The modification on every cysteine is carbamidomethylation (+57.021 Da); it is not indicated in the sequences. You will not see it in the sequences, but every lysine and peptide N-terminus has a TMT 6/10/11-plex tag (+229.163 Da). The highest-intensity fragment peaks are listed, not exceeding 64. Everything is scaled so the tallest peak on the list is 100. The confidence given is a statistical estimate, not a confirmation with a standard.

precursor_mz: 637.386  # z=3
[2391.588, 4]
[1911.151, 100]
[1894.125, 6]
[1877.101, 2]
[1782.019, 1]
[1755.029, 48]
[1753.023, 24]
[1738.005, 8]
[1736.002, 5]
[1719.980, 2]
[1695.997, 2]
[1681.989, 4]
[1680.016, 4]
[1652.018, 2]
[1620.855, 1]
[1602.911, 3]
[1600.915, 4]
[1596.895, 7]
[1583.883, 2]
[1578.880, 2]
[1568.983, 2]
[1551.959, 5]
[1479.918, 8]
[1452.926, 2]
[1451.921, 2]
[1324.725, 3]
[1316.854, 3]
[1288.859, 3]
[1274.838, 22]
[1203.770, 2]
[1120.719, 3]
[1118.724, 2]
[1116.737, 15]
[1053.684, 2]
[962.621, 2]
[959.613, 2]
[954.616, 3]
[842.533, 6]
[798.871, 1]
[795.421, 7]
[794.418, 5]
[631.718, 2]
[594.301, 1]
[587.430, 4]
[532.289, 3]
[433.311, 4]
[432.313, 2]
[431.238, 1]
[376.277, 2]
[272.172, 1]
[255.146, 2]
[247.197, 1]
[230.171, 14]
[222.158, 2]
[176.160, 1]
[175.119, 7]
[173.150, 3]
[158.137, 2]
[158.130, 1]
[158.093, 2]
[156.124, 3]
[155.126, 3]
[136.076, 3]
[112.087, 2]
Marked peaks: 175.119 y1+ +R, 431.238 y4+ +AQG, 594.301 y5+ +Y, 794.418 y7+ +SL, 587.430 b1+ +K, 1116.737 b4+ +GKD, 1203.770 b5+ +S, 1316.854 b6+ +L, 1479.918 b7+ +Y, 158.093 y1-NH3+, 1288.859 a6+, 1451.921 a7+, 631.718 prec-NH3+++, 112.087 immonium R-NH3, 136.076 immonium Y, 230.171 tag ion, 1452.926 a7+ isotope
Assignment: KGKDSLYAQGR - 99%
PTMs: only the fixed ones | Chemical formula: C76[13C]12H147N20[15N]3O23 | Theoretical neutral mass: 1909.1354 Da | Share of listed intensity explained: 20% | From protein: Ribosomal protein eL42-like (RPL36AL, Q969Q0) | Neutral mass: 1909.136 Da

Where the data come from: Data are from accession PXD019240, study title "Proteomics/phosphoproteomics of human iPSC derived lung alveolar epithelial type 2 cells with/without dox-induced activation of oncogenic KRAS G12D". Taxonomy: Homo sapiens. The sample: strain: iPSC line with NKX2-1 GFP and SFTPC tdTomato reporters; material: iPSC-derived alveolar epithelial type 2 cells; genotype: doxycycline-inducible KRAS G12D in AAVS1; extract: whole proteome; tmt mix: doxycycline vs vehicle. The proteins had been digested by trypsin. MS/MS acquired on Q Exactive HF-X. Charge deconvolution was applied to those fragments whose charge was readable.